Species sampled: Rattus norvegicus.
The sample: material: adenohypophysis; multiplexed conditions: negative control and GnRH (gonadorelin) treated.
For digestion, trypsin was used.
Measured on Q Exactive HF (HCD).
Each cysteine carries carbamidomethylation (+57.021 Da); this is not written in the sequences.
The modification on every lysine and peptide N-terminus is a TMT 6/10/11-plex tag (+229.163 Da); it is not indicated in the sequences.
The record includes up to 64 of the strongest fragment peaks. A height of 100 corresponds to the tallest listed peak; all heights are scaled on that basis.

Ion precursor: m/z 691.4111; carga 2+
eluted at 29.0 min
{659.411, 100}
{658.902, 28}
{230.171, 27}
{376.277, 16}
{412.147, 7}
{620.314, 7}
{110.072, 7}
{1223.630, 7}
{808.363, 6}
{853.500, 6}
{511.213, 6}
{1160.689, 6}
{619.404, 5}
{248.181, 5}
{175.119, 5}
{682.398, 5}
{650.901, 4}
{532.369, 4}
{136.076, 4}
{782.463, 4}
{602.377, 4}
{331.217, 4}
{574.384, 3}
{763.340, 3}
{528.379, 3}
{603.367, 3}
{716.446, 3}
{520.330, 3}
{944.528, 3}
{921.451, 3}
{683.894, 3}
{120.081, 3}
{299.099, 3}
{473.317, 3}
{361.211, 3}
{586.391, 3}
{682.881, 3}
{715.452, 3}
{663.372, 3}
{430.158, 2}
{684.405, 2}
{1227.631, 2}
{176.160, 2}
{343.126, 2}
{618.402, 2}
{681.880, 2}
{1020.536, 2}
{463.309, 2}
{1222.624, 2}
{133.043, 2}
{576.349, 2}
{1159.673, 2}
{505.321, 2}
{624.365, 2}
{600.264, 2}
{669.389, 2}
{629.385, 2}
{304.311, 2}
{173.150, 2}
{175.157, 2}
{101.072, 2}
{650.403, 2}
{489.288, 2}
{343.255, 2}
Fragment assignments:
cleaved tag 230.171
b1 331.217
y1 376.277
y2 463.309
b3 489.288
y3 520.330
b4 602.377
y4-CH4SO 603.367
precursor-CH4SO(2+) 659.411
b5 715.452
Proposed sequence: TTGILM[Oxidation]GSK (confidence 0.90)
Modified residues: oxidation on M6; Theoretical neutral mass: 1380.8052 Da